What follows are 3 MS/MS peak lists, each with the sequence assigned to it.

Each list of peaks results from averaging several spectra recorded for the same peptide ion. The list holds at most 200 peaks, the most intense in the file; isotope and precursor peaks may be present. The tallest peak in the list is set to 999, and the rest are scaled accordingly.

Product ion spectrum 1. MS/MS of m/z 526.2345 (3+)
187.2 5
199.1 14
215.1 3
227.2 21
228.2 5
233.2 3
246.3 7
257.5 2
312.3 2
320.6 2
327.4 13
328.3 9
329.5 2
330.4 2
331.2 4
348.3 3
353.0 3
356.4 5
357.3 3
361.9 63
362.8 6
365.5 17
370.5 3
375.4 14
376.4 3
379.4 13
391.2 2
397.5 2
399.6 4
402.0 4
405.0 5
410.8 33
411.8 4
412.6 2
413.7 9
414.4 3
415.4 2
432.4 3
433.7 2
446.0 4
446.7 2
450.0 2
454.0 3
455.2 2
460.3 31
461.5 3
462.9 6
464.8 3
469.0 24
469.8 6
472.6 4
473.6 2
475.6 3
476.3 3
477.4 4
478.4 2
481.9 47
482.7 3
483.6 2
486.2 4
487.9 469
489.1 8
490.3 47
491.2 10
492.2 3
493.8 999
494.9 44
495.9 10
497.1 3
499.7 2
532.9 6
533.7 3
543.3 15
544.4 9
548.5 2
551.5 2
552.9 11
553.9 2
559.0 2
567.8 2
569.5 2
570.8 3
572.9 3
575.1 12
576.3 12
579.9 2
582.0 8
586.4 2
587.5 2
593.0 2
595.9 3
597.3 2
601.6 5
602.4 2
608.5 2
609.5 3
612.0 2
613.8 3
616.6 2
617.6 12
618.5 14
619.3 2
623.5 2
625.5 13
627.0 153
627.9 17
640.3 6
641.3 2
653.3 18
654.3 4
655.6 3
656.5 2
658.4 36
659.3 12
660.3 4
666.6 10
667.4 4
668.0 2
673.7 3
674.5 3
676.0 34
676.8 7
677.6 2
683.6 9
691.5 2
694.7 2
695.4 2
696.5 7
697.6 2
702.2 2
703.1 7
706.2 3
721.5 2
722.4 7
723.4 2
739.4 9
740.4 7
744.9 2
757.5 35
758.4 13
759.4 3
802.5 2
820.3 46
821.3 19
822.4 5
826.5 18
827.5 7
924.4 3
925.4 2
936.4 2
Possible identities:
  LLTSQDVS(ph)YDEAR (99%)
PTMs: phosphorylation on S8 | Formula: C63H102N17O28P
Interpreted peaks:
ion	m/z
y4	490.3
y6	820.3
y6(2+)	410.8
y7(2+)	460.3
y11(2+)	676.0
b2	227.2
b6	658.4
b7	757.5
y6-98(2+)	361.9
y8-98(2+)	469.0
y11-98(2+)	627.0
precursor-98(3+)	493.8
y4+i	491.2
b6+i	659.3
b7+i	758.4
y6+i	821.3

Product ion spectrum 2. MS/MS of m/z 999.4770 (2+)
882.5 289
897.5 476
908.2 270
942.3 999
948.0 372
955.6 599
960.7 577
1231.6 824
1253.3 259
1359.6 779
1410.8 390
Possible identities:
  IVGDNFLEDLDKS(ph)PIDK (90%)
PTMs: phosphorylation on S13 | Formula: C85H137N20O33P
Interpreted peaks:
ion	m/z
y7	882.5
b11	1231.6
b12	1359.6
y8-98	897.5

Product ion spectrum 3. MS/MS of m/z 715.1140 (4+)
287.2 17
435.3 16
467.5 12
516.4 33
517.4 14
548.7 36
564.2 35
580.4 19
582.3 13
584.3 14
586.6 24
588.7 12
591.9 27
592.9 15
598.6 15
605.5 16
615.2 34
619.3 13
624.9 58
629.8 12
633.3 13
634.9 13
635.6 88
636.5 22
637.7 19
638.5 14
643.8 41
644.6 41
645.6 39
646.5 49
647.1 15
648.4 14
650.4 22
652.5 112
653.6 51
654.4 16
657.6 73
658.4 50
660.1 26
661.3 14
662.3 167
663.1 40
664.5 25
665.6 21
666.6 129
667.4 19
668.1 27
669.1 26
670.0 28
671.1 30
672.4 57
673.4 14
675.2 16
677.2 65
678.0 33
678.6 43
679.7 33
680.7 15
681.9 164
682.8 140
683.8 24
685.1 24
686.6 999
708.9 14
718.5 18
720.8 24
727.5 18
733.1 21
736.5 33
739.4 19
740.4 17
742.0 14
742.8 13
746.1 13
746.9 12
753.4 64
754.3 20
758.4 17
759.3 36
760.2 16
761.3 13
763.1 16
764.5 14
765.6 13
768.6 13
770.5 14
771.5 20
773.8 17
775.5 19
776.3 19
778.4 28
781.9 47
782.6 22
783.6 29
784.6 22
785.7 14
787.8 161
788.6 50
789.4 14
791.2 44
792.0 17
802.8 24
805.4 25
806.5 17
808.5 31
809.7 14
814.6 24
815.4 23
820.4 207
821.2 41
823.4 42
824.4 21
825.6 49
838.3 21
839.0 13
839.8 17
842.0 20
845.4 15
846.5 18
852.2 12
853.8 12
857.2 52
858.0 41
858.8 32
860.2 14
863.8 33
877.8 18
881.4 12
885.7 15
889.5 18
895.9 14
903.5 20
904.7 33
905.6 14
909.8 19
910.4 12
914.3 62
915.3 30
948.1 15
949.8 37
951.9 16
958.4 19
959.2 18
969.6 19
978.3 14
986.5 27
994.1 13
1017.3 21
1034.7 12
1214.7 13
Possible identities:
  DGNLS(ph)IKEEVEKELNKKSTAELFR (85%)
  DGNLSIKEEVEKELNKKS(ph)TAELFR (10%)
  DGNLSIKEEVEKELNKKST(ph)AELFR (5%)
PTMs: phosphorylation on S5 | Formula: C120H202N33O45P | Organism: Plasmodium falciparum
Interpreted peaks for the leading candidate:
ion	m/z
y4	564.2
y6	736.5
y7	823.4
y13(2+)	782.6
y20(3+)	820.4
y20-98(3+)	787.8
b6-18	662.3
y5 or y16-17(3+)	635.6
y7+i	824.4

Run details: The sample was sourced from Plasmodium falciparum. Fragmentation mode: CID. The fragment scans are low resolution (about ±0.5 m/z).